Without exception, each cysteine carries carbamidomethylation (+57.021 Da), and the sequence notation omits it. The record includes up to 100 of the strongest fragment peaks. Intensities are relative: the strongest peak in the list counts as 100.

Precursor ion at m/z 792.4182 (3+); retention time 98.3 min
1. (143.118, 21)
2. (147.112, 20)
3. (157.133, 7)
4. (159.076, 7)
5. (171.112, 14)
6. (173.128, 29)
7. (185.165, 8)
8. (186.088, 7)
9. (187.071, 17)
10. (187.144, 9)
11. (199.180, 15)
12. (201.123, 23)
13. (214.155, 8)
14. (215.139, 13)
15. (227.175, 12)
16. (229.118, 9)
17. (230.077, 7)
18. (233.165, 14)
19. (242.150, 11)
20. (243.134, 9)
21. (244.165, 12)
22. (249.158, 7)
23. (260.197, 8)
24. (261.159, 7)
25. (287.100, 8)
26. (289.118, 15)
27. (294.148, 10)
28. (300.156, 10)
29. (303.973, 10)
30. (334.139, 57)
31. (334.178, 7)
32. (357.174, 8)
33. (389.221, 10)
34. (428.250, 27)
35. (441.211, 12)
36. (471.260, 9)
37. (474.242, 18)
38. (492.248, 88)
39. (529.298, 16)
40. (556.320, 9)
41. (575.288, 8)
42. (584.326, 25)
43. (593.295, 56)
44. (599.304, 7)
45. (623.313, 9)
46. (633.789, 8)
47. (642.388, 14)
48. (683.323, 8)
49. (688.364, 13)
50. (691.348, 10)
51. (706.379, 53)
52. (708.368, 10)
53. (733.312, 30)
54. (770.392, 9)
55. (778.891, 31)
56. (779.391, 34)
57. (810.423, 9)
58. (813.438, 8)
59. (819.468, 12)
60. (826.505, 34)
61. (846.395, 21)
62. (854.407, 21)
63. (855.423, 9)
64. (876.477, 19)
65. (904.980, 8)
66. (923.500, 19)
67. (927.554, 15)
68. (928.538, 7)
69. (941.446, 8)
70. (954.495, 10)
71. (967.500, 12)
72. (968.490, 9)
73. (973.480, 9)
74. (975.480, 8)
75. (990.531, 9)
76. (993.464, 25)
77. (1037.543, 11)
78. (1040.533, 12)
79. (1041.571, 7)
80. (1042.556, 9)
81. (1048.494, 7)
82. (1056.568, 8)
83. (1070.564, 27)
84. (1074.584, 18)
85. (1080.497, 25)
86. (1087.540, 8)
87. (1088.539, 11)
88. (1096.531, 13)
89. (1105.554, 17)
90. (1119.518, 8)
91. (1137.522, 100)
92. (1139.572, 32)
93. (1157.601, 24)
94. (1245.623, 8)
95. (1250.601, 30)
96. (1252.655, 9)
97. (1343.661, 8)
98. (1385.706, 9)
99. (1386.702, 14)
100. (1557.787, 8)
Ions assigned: 492.248 is y4; 593.295 is y5; 706.379 is y6; 779.391 is b14^2+ iso1; 1139.572 is b10-18; 778.891 is b14^2+; 428.250 is y4-64; 1070.564 is b9; 584.326 is b5; 1157.601 is b10; 143.118 is a2; 147.112 is y1; 923.500 is b8; 876.477 is y8; 474.242 is y4-18; 1105.554 is y10; 529.298 is y5-64; 1386.702 is b12 iso1; 171.112 is b2; 688.364 is y6-18; 819.468 is y7; 1088.539 is y10-17; 300.156 is internal TPT; 294.148 is y2; 1252.655 is b11-18; 810.423 is b7; 990.531 is y9; 556.320 is a5; 1385.706 is b12; 575.288 is y5-18; 287.100 is internal DNG; 1087.540 is y10-18; 334.178 is b3
Candidates: {"GIYLHPELFSIDNGLLTPTM(ox)K": "almost certain"}
Modified residues: oxidation on M20; Formula: C109H171N25O32S; Calculated monoisotopic mass: 2374.2243 Da; Mass error: +3.6 ppm; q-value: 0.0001; Protein match: Long-chain-fatty-acid--CoA ligase (ACSL1, A0AAA9TPD6); Protein's organism: Bos taurus; Measured neutral mass: 2374.233 Da; Order taken from the database: G1-I2, L4-H5, P6-E7, P18-T19

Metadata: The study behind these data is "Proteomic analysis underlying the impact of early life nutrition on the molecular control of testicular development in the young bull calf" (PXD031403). Species of origin: Bos taurus. Sample details: material: testes parenchyma. Protease: trypsin. Instrument: Q Exactive, HCD.